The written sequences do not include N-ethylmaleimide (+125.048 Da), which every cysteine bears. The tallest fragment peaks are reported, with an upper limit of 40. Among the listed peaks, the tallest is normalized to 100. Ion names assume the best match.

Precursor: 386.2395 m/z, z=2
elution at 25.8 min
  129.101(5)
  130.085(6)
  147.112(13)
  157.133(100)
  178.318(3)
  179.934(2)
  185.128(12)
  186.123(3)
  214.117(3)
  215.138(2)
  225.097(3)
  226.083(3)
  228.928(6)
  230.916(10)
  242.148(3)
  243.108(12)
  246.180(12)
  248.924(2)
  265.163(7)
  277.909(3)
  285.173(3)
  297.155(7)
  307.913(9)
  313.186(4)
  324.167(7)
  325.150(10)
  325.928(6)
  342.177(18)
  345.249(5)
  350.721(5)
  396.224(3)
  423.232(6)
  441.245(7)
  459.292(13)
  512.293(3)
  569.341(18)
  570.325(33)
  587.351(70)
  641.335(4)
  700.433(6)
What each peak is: {"y(1)-H2O": 129.101, "y(1)-NH3": 130.085, "y(1)": 147.112, "a(2)": 157.133, "b(2)": 185.128, "internal NV-CO": 186.123, "internal NV": 214.117, "internal IQ": 242.148, "internal QN": 243.108, "y(2)": 246.180, "b(3)": 313.186, "internal QNV": 342.177, "y(3)": 345.249, "y(6)^2+": 350.721, "internal QNVV": 441.245, "y(4)": 459.292, "y(5)-NH3": 570.325, "y(5)": 587.351, "y(6)": 700.433}
Interpretation: AIQNVVK
Confidence: firm, 99%
Modifications: none
Monoisotopic mass: 770.4650 Da
Mass error: -0.8 ppm
Share of listed intensity explained: 74%
Bonds covered: 6 of 6
Order taken from the database: none

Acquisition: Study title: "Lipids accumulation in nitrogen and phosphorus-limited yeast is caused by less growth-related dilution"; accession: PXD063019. Organisms in this study: Yarrowia lipolytica and Rhodotorula toruloides. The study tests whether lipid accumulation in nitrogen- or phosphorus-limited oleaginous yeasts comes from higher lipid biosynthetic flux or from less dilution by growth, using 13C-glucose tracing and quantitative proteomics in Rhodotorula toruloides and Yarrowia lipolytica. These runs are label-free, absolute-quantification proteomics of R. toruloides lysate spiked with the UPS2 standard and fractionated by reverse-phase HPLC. Sample details: strain: IFO0880; material: cells; method: label-free data-dependent acquisition, Orbitrap Fusion Lumos. Digestion enzyme: trypsin. Fragmentation | HCD.